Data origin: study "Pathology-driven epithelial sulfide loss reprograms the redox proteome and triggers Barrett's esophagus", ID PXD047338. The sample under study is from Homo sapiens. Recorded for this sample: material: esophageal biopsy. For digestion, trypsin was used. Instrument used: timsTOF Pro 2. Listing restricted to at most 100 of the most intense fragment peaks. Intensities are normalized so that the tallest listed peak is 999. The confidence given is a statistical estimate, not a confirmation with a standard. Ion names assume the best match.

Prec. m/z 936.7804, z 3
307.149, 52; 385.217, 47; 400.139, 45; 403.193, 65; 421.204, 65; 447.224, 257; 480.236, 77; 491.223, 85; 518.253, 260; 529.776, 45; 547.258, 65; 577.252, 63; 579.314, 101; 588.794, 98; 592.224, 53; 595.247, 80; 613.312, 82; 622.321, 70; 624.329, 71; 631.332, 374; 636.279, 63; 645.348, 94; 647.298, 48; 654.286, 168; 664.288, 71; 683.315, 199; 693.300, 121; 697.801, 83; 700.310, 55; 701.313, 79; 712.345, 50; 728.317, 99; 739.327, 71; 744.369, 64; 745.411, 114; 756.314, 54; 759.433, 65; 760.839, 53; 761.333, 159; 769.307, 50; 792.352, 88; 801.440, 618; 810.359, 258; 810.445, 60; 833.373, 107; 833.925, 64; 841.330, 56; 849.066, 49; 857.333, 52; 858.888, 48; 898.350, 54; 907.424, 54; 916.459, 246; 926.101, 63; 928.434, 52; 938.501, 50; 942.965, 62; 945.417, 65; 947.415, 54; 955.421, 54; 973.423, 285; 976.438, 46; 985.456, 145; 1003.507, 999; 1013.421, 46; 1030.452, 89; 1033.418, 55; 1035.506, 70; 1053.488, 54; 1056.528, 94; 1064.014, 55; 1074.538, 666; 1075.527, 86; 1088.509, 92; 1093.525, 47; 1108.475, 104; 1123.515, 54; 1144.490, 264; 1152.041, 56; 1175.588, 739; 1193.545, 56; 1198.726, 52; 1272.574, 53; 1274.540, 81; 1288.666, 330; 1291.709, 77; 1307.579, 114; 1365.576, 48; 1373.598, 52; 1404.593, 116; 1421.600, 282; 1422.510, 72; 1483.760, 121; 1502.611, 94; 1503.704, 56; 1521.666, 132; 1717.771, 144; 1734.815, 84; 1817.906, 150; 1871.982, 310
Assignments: y4 = 447.22, y5 = 518.25, y6 = 631.33, y8 = 801.44, y9 = 916.46, y10 = 1003.51, y11 = 1074.54, y12 = 1175.59, y13 = 1288.67, y22²⁺ = 1035.51, y23²⁺ = 1064.01, b4 = 421.20, b8 = 739.33, b9 = 810.36, b10 = 973.42, b11 = 1030.45, b13 = 1144.49, b14 = 1307.58, b16 = 1421.60, b19 = 1734.82, y11-H2O = 1056.53, y16-H2O = 1483.76, y20-H2O = 1817.91, y28-H2O²⁺ = 1272.57, b4-H2O = 403.19, b6-H2O = 577.25, b7-H2O = 664.29, b9-H2O = 792.35, b10-H2O = 955.42
Putative peptide: FVSSSSSGAYGGGYGGVLTASDGLLAGNEK
Assignment confidence: 99%
Precursor error: -2.0 ppm; Bond coverage: 18 of 29; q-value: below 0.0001; Protein: Keratin, type I cytoskeletal 19 (KRT19, P08727); Protein positions: 52-81; Species: Homo sapiens